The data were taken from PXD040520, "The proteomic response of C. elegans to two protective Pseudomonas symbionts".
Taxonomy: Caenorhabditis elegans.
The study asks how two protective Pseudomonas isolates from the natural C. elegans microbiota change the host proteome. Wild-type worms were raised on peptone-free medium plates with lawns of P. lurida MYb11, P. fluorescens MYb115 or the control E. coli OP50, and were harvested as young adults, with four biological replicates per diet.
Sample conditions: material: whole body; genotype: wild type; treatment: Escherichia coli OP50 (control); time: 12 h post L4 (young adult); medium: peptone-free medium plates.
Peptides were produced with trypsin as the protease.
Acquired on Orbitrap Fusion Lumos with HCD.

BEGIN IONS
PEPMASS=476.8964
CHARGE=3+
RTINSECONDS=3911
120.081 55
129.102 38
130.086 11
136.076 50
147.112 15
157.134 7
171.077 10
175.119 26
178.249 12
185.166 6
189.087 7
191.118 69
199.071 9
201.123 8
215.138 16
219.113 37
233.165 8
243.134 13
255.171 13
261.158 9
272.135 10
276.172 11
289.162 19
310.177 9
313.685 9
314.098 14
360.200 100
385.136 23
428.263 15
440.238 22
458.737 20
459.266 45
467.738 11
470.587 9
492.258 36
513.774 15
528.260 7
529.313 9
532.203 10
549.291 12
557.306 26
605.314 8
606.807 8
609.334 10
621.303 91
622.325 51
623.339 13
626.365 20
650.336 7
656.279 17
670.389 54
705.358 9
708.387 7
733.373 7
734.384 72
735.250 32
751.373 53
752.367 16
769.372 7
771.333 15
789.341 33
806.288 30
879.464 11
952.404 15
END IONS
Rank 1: ESDAFKEYVANR
Assignment confidence: 99%
Chemical formula: C62H93N17O22
Precursor error: -0.5 ppm
Share of listed intensity explained: 49%
Backbone bonds with an ion: 10 of 11
Protein match: DUF281 domain-containing protein (CELE_D1086.10, B1Q273)
Organism: Caenorhabditis elegans
Neutral mass: 1427.667 Da
Order not shown by the fragments: E1-S2
Annotation:
- 175.12: y1
- 289.16: y2
- 360.20: y3
- 459.27: y4
- 622.33: y5
- 751.37: y6
- 879.46: y7
- 440.24: y7²⁺
- 513.77: y8²⁺
- 549.29: y9²⁺
- 606.81: y10²⁺
- 272.14: y2-NH3
- 199.07: b2-H2O
- 314.10: b3-H2O
- 385.14: b4-H2O
- 532.20: b5-H2O
- 789.34: b7-H2O
- 952.40: b8-H2O
- 189.09: a2
- 191.12: int AF-CO
- 219.11: int AF
- 276.17: int FK
- 120.08: imm F
- 136.08: imm Y